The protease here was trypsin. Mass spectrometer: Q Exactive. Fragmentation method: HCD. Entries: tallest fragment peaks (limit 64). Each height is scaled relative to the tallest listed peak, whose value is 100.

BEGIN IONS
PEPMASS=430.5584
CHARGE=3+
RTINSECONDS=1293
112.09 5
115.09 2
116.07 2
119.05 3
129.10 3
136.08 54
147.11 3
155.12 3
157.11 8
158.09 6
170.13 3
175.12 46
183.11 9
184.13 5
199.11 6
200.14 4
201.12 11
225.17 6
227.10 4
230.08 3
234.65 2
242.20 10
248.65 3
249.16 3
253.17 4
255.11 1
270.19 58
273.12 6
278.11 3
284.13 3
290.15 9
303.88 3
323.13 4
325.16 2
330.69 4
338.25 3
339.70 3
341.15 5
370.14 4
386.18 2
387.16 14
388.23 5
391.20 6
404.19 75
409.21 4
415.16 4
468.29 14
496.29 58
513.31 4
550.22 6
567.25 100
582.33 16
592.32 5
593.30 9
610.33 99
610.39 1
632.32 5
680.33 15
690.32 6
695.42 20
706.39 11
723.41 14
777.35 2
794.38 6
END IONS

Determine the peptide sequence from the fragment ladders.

Precursor: m/z 430.5584; charge: 3+; neutral mass: 1288.653 Da.

y series read C-terminus first; origin at water plus a proton (19.018):
y1 175.12: +156.10 = R
y2 290.15: +115.03 = D
y3 404.19: +114.04 = N
y4 567.25: +163.06 = Y
y5 680.33: +113.08 = L/I
y6 794.38: +114.05 = N
Whole peptide (MH+) minus the last y ion: 495.28 = unidentified residues

Take a proton (1.007) as the start and read the b series from the N-terminus:
b2 270.19: +269.18 = a mass that would fit L/I + R
b4 496.29: +226.10 = a mass that would fit E + P
b5 610.33: +114.04 = N
b6 723.41: +113.08 = L/I

Putting the steps together: {269.18}{226.10}NLYNDR. This is not a full sequence. Each L may be isoleucine.

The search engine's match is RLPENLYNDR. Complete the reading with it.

RL accounts for the 269.18 gap (calc. 269.185).
PE accounts for the 226.10 gap (calc. 226.095).
Whole peptide: calculated 1288.652 Da, measured 1288.653.

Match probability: 99%
Fragment ions:
m/z 112.09: imm R-17
m/z 136.08: imm Y
m/z 157.11: y1-18
m/z 158.09: y1-17
m/z 175.12: y1
m/z 184.13: b3^2
m/z 199.11: internal PE-28
m/z 227.10: internal PE
m/z 230.08: internal ND
m/z 242.20: a2
m/z 248.65: b4^2
m/z 253.17: b2-17
m/z 270.19: b2
m/z 273.12: y2-17
m/z 278.11: internal YN
m/z 284.13: y4^2
m/z 290.15: y2
m/z 323.13: internal PEN-18
m/z 341.15: internal PEN
m/z 386.18: y3-18
m/z 387.16: y3-17
m/z 391.20: internal NLY
m/z 404.19: y3
m/z 468.29: a4
m/z 496.29: b4
m/z 550.22: y4-17
m/z 567.25: y4
m/z 582.33: a5
m/z 592.32: b5-18
m/z 593.30: b5-17
m/z 610.33: b5
m/z 680.33: y5
m/z 695.42: a6
m/z 706.39: b6-17
m/z 723.41: b6
m/z 777.35: y6-17
m/z 794.38: y6